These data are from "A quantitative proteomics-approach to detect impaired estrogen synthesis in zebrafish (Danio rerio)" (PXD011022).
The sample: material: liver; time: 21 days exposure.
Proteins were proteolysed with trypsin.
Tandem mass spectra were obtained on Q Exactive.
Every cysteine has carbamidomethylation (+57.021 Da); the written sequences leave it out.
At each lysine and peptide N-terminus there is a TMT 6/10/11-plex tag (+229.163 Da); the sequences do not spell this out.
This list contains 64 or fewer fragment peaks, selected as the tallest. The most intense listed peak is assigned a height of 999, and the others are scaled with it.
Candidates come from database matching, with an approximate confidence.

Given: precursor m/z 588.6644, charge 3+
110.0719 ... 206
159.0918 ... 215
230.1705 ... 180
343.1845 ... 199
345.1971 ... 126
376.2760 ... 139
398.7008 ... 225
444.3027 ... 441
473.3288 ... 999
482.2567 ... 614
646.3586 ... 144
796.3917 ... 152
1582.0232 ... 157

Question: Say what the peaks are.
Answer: 110.0719 = immonium H, 159.0918 = immonium W, 230.1705 = tag ion, 345.1971 = b1, 376.2760 = y1, 398.7008 = b4(2+), 473.3288 = y2, 482.2567 = b2, 796.3917 = b4

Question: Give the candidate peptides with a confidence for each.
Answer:
1. DHWQILPGDPK | confident, 99%

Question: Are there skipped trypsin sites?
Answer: The peptide contains none.